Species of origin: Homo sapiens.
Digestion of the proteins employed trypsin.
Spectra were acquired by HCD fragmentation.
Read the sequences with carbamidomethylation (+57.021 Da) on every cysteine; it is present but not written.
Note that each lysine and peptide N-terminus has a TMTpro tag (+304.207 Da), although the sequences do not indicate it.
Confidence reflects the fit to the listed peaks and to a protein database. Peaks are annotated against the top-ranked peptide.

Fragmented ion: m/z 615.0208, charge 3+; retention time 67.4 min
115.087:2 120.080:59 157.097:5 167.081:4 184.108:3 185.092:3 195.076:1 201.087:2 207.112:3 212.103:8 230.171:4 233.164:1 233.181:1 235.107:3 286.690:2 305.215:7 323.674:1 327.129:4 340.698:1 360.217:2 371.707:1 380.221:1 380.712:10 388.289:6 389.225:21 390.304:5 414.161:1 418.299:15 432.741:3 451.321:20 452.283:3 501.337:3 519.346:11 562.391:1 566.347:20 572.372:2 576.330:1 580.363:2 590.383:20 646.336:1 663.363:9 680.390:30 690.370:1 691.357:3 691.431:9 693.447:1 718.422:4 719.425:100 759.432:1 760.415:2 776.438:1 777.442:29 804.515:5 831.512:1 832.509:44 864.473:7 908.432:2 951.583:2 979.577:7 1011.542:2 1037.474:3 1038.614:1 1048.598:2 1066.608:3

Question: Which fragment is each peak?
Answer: 451.321 is y1 +K; 566.347 is y2 +D; 680.390 is y3 +N; 340.698 is y3++; 777.442 is y4 +P; 389.225 is y4++; 864.473 is y5 +S; 432.741 is y5++; 1011.542 is y6 +F; 418.299 is b1 +I; 519.346 is b2 +T; 590.383 is b3 +A; 719.425 is b4 +E; 832.509 is b5 +I; 979.577 is b6 +F; 1066.608 is b7 +S; 663.363 is y3-NH3; 759.432 is y4-H2O; 760.415 is y4-NH3; 380.221 is y4-H2O++; 380.712 is y4-NH3++; 501.337 is b2-H2O; 572.372 is b3-H2O; 1048.598 is b7-H2O; 390.304 is a1; 562.391 is a3; 691.431 is a4; 804.515 is a5; 951.583 is a6; 1038.614 is a7; 157.097 is int(SP-CO); 167.081 is int(SP-H2O); 184.108 is int(PN-CO); 185.092 is int(SP); 201.087 is int(AE); 207.112 is int(FS-CO); 212.103 is int(PN); 235.107 is int(FS); 327.129 is int(PND); 414.161 is int(SPND); 120.080 is Imm-F; 305.215 is tag ion

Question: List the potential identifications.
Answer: ITAEIFSPNDK, probability 99%

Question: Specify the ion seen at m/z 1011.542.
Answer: The peak at m/z 1011.542 is the ion y6, which here means the last 6 residues (FSPNDK), charge 1+.

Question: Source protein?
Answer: Oxysterol-binding protein-related protein 9 (OSBPL9, Q96SU4), residues 605 to 615.